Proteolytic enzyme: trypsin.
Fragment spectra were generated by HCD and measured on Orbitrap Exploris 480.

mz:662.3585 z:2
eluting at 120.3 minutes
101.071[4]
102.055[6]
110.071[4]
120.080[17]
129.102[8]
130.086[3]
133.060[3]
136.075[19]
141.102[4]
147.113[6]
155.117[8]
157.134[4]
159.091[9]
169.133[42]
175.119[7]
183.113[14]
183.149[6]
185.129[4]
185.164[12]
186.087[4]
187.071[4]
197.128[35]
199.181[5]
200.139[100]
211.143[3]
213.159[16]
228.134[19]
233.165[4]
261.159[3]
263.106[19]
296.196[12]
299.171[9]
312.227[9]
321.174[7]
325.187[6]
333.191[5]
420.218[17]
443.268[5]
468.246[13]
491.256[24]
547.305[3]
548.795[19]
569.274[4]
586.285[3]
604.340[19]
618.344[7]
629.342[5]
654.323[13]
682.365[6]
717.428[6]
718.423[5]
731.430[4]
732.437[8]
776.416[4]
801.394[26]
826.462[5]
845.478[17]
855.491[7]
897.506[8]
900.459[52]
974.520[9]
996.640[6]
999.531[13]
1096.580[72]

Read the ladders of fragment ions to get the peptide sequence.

The neutral mass calculated from the precursor m/z 662.3585 and charge 2+ is 1322.702 Da.

Stepping through the y ions from the C-terminus, beginning from water plus a proton (19.018):
y1 147.113: +128.095 = K
y3 321.174: +174.061 = tentatively S + S
y4 468.246: +147.072 = F
y5 654.323: +186.077 = W
y6 801.394: +147.071 = F
y7 900.459: +99.065 = V
y8 999.531: +99.072 = V
y9 1096.580: +97.049 = P
Last y ion to MH+: 227.13 = perhaps A + R, or L/I + N, or Q + V (order unknown)

b series, N-terminal end first, starting from the mass of a proton (1.007):
b2 228.134: +227.127 = perhaps A + R, or L/I + N, or Q + V (order unknown)
b3 325.187: +97.053 = P

These singly charged ions give only part of the sequence: [227.127 Da]PVVFWF[174.061 Da]K.

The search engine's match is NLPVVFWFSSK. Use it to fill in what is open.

227.127 = NL (calculated 227.127)
174.061 = SS (calculated 174.064)
Peptide mass: 1322.702 Da (calculated).

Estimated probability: 99%
Marked peaks: immonium F = 120.080 | y1-H2O = 129.102 | y1-NH3 = 130.086 | y1 = 147.113 | immonium W = 159.091 | int. PV-CO = 169.133 | int. LP-CO = 183.149 | int. PV = 197.128 | a2 = 200.139 | int. LP = 211.143 | b2 = 228.134 | int. PVV = 296.196 | y3 = 321.174 | b3 = 325.187 | int. PVVF = 443.268 | y4 = 468.246 | y9^2 = 548.795 | int. PVVFW = 629.342 | y5 = 654.323 | int. PVVFWF = 776.416 | y6 = 801.394 | y7 = 900.459 | y8 = 999.531 | y9 = 1096.580